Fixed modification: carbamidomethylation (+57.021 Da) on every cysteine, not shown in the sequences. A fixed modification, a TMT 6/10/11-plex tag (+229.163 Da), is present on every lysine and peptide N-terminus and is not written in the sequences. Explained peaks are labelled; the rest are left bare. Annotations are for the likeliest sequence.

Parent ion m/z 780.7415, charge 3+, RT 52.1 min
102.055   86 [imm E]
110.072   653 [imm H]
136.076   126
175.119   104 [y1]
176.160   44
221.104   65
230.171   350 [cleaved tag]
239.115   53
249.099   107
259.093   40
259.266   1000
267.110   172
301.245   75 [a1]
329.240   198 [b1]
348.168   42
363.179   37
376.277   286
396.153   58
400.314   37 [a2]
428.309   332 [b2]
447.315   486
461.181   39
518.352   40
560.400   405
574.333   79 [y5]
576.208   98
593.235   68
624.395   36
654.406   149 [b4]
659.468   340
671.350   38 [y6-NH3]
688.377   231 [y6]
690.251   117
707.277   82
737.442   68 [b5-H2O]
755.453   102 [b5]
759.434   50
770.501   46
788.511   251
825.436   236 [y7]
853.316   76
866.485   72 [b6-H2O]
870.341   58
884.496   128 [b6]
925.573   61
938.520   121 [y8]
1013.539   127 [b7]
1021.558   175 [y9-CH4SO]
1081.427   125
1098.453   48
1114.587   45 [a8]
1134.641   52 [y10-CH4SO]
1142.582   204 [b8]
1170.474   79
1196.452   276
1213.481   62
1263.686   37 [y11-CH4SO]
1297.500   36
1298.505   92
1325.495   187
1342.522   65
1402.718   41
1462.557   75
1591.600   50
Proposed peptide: VVPETEEEIM[Oxidation]LHNTAVQR
Estimated confidence: confident
Modifications: oxidation on M10 | Formula: C97[13C]4H167N26[15N]O34S | Mass error: +1.4 ppm | Intensity explained: 41% | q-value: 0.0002 | Protein's organism: Bacillus subtilis | Precursor neutral mass: 2339.203 Da | Order taken from the database: P3-E4, I9-M10, T14-Q17

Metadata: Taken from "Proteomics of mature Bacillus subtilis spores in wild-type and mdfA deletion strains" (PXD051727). The analysed material came from Bacillus subtilis PY79. Experimental condition: strain: PY79; material: mature spores; extract: high pH reversed-phase peptide fraction; fraction: 1. Protease used: trypsin. Measurements were performed with Orbitrap Fusion as the instrument.